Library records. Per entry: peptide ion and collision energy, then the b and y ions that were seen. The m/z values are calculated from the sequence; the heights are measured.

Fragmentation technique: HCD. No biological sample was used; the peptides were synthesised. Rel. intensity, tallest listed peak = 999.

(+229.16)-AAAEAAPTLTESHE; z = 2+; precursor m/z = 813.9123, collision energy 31
285.119 669 y2
301.207 120 b1
372.151 420 y3
372.244 110 b2
443.282 90 b3
501.194 120 y4
572.324 250 b4
602.242 170 y5
643.361 330 b5
714.398 999 b6
740.386 80 b13++
912.499 180 b8
913.426 120 y8
1025.583 140 b9
1126.631 70 b10
1255.673 180 b11
1342.705 230 b12

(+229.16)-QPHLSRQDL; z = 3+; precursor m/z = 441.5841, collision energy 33
132.102 220 y1
247.129 30 y2
296.674 719 b3++
353.216 100 b4++
358.229 959 b1
434.735 40 y7++
455.282 200 b2
474.782 230 b6++
483.262 110 y8++
531.289 40 y4
538.812 170 b7++
592.340 320 b3
596.325 220 b8++
618.321 999 y5
731.405 909 y6
868.464 110 y7
965.516 50 y8

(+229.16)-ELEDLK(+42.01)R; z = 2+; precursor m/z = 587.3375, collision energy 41
175.119 999 y1
345.224 50 y2
359.213 380 b1
458.309 380 y3
472.297 130 b2
573.336 100 y4
601.339 80 b3
716.366 330 b4
815.462 30 y6
829.450 30 b5